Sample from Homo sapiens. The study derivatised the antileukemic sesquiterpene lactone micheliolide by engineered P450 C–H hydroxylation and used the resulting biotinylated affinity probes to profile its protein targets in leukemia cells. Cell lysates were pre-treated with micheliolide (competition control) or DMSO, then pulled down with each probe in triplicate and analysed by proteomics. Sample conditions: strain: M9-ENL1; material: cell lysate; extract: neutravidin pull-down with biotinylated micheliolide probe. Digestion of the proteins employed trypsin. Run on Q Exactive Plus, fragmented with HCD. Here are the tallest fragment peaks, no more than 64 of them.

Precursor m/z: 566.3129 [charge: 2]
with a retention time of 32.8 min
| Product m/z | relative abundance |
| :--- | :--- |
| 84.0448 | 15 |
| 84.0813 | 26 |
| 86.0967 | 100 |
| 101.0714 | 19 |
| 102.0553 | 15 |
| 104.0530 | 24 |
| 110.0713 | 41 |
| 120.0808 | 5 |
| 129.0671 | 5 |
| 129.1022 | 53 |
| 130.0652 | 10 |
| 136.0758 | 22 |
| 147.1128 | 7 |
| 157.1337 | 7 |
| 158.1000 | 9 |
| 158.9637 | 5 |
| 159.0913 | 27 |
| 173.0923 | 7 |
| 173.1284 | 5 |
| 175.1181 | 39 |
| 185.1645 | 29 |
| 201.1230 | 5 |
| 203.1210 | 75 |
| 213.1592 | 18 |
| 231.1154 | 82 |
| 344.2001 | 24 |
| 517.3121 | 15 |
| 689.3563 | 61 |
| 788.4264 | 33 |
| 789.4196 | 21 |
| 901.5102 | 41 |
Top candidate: MVLVGDVKDR
Probability: 0.99
Next best: none
Modifications: none; Matched intensity: 67%; Stretches of unproven order: M1-V2, G5-D6, V7-D9
Peak identities: 84.0813: immonium K-NH3, 86.0967: immonium L/I, 104.0530: immonium M, 175.1181: y1, 185.1645: int. VL-CO, 203.1210: a2, 213.1592: int. VL, 231.1154: b2, 344.2001: b3, 517.3121: y4, 689.3563: y6, 788.4264: y7, 901.5102: y8